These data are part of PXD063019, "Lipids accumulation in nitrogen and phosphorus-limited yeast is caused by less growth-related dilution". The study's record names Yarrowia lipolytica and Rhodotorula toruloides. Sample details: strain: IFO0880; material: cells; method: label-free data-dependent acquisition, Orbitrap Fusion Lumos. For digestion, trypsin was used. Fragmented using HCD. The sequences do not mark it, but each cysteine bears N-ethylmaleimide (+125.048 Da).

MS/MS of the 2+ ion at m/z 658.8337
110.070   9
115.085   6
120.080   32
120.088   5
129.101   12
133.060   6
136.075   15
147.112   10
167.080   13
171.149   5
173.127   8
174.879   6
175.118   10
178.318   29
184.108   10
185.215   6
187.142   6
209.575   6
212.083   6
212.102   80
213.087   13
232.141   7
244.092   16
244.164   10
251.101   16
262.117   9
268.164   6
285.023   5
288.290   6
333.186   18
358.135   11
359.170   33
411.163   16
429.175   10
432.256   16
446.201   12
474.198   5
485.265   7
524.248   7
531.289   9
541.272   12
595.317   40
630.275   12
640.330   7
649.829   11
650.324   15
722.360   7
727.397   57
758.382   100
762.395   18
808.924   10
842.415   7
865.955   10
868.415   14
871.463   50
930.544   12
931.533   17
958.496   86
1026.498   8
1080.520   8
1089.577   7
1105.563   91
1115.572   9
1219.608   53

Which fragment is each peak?
175.118 y1+, 232.141 y2+, 333.186 y3+, 432.256 y4+, 595.317 y5+, 758.382 y6+, 871.463 y7+, 958.496 y8+, 1105.563 y9+, 1219.608 y10+, 212.102 b2+, 359.170 b3+, 446.201 b4+, 429.175 b4-NH3+, 541.272 b5-H2O+, 184.108 a2+, 649.829 precursor-H2O++, 650.324 precursor-NH3++, 262.117 internal NF, 120.080 imm(F), 136.075 imm(Y)

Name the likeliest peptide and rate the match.
PNFSLYYVTGR, 99%

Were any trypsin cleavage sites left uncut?
None present.

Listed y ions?
y1, y2, y3, y4, y5, y6, y7, y8, y9 and y10.

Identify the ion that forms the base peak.
The signal at m/z 758.382 is annotated y6+: the last 6 residues (YYVTGR), charge 1+.